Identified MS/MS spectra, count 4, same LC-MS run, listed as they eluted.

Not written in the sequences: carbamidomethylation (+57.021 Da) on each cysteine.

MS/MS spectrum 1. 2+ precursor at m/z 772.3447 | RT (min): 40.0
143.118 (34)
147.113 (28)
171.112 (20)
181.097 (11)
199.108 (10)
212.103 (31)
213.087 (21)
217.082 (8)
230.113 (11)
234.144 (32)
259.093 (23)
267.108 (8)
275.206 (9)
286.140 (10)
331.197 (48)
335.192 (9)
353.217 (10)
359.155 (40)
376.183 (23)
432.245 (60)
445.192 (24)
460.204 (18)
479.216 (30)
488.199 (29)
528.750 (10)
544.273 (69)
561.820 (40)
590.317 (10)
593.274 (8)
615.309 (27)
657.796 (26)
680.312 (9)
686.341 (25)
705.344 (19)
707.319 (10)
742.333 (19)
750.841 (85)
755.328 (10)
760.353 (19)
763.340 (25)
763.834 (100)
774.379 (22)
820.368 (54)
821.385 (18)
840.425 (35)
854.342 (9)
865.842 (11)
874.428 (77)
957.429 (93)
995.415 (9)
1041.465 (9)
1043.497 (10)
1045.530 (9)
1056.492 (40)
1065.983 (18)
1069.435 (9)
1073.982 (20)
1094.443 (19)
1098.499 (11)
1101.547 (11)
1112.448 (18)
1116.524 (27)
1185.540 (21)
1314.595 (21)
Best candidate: (carb)-SVEEVHDDGTPTSK (0.99)
Matched peaks: 763.834 (precursor-NH3 2+), 957.429 (y9), 432.245 (y4), 820.368 (y8), 359.155 (b3), 1056.492 (y10), 234.144 (y2), 212.103 (b2-H2O), 479.216 (y9 2+), 488.199 (b4), 147.113 (y1), 657.796 (y12 2+), 763.340 (precursor-H2O 2+), 259.093 (internal-EE), 1314.595 (y12), 1185.540 (y11), 171.112 (internal-TP-CO), 1094.443 (b10-H2O), 705.344 (y7), 460.204 (a4), 1112.448 (b10), 230.113 (b2), 181.097 (internal-TP-H2O), 707.319 (y13 2+), 286.140 (internal-PTS), 590.317 (y6), 528.750 (y10 2+), 199.108 (internal-TP), 335.192 (y3), 593.274 (y11 2+)

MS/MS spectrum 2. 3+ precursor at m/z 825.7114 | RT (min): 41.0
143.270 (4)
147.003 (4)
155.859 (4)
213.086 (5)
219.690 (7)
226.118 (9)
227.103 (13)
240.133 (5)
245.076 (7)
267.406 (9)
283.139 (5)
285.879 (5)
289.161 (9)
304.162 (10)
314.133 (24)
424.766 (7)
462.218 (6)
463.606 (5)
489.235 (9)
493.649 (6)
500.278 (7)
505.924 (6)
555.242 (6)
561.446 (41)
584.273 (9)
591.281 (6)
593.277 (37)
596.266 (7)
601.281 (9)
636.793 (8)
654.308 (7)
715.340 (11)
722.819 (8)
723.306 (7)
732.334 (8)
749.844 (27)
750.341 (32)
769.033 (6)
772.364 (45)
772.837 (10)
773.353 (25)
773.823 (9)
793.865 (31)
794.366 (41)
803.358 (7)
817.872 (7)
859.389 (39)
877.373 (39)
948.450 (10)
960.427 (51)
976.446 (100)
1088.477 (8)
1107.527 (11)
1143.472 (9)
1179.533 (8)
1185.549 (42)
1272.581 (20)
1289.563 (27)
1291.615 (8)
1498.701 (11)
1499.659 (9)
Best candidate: GQHPAQEEVPESPQTSGPEAENR with an M+1 precursor (0.90)
Matched peaks: 976.446 (b9), 960.427 (y9), 772.364 (y7), 1185.549 (y11), 877.373 (b8), 859.389 (y8), 593.277 (y11 2+), 750.341 (y14 2+ M+1), 1289.563 (b12), 749.844 (y14 2+), 314.133 (internal-PES), 1272.581 (y12), 227.103 (internal-PE), 1498.701 (y14), 715.340 (y6), 948.450 (a9), 584.273 (y11-H2O 2+), 226.118 (internal-PQ), 601.281 (b6-H2O), 289.161 (y2), 489.235 (y4), 636.793 (y12 2+), 1088.477 (y10), 654.308 (internal-PAQEEV), 555.242 (internal-PAQEE)

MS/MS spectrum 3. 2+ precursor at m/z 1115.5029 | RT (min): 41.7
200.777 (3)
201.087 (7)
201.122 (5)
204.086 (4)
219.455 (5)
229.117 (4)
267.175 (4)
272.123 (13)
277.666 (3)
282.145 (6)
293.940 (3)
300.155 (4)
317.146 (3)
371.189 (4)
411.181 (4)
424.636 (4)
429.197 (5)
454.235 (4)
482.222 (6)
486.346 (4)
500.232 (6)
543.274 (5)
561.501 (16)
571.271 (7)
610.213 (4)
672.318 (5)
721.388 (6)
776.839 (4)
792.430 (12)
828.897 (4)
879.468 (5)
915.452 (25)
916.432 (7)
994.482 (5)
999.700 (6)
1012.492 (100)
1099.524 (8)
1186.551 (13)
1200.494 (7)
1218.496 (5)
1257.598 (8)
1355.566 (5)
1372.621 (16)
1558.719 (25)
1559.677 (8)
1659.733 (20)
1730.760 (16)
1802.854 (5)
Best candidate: EVAEAATGEDASSPPPKTEAASD (0.99)
Matched peaks: 1012.492 (y10), 915.452 (y9), 1659.733 (y17), 1372.621 (y14), 1730.760 (y18), 272.123 (internal-AEA), 1186.551 (y12), 1257.598 (y13), 1099.524 (y11), 1200.494 (b13-H2O), 571.271 (b6), 201.087 (internal-AE), 500.232 (b5), 482.222 (b5-H2O), 282.145 (b3-H2O), 201.122 (a2), 429.197 (b4), 672.318 (b7), 1218.496 (b13), 994.482 (y10-H2O), 543.274 (a6), 411.181 (b4-H2O), 229.117 (b2), 371.189 (internal-VAEA), 300.155 (b3)

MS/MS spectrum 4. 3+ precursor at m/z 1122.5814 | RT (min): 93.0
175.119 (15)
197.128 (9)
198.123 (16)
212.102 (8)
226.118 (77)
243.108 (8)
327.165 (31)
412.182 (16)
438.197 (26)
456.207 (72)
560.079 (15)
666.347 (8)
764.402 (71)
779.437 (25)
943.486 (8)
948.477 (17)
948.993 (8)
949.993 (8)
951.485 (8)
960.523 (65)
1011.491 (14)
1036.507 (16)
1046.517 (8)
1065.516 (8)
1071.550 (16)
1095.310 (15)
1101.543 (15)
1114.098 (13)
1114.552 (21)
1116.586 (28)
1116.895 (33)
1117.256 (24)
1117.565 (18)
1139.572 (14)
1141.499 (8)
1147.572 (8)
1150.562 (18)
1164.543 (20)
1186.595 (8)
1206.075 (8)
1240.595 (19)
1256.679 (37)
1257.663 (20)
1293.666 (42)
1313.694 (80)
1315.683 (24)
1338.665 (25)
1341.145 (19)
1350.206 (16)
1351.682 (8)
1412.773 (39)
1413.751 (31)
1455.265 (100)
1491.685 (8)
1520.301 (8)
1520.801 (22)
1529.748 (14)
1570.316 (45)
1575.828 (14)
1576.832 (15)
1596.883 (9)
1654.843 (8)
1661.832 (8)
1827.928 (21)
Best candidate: PQTEPLIFQQLEIDHYVGPAQPVPGGPPPSR with an M+1 precursor (0.90)
Matched peaks: 1455.265 (b27 2+), 1313.694 (y14), 226.118 (b2), 456.207 (b4), 764.402 (y8), 960.523 (y10), 1570.316 (y29 2+), 1293.666 (y24 2+), 1412.773 (y15), 1256.679 (y13), 327.165 (b3), 1116.586 (precursor-NH3 3+), 438.197 (b4-H2O), 779.437 (b7), 1520.801 (b13-NH3), 1827.928 (y18), 1350.206 (y25 2+), 1071.550 (y11-NH3), 198.123 (a2), 1576.832 (y16 M+1), 175.119 (y1), 1575.828 (y16), 197.128 (internal-PV), 943.486 (y10-NH3), 212.102 (internal-PGG), 666.347 (b6), 1147.572 (y22-NH3 2+), 1046.517 (b18-NH3 2+)

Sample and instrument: organism=Homo sapiens. Sample details: strain: NB4; material: cells; medium: RPMI-1640; method: label-free nanoLC-MS/MS, Q Exactive, Top10 HCD. The experiment used HCD for fragmentation.